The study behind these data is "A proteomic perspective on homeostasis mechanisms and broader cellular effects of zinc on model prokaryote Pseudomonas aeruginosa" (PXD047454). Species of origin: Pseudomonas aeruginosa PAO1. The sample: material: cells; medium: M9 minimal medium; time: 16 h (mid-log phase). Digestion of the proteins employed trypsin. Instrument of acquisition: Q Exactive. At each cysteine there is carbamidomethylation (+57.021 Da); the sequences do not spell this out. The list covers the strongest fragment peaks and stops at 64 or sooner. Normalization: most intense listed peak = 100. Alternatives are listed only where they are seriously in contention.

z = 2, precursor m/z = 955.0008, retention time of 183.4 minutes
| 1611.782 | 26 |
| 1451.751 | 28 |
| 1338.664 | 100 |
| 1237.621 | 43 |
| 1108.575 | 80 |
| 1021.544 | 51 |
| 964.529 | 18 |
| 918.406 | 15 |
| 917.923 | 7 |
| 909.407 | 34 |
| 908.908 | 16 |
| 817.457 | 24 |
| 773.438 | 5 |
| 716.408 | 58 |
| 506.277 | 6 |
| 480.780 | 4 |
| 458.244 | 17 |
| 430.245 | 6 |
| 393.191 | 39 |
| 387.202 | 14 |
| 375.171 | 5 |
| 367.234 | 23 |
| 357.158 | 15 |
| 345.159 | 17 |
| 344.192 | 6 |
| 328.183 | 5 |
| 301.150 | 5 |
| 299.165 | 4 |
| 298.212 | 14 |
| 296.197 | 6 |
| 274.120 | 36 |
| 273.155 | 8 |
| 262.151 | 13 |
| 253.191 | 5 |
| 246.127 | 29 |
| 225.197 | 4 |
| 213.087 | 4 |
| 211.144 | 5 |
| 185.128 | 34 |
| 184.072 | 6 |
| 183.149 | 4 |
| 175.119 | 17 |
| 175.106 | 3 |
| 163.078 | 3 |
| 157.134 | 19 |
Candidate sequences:
  AIICLTESGFTPLIMSR	confident
Modifications: only the fixed ones
Mass error: +1.1 ppm
Intensity explained: 79%
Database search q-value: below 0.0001
Species: Pseudomonas aeruginosa
Measured neutral mass: 1907.987 Da
Ions assigned: 157.134 a2, 175.119 y1, 183.149 int(PL-CO), 185.128 b2, 211.144 int(PL), 246.127 int(IC-CO), 262.151 y2, 274.120 int(IC), 298.212 b3, 357.158 int(CLT-H2O), 375.171 int(CLT), 387.202 int(IIC), 393.191 y3, 430.245 a4, 458.244 b4, 506.277 y4, 716.408 y6, 817.457 y7, 964.529 y8, 1021.544 y9, 1108.575 y10, 1237.621 y11, 1338.664 y12, 1451.751 y13, 1611.782 y14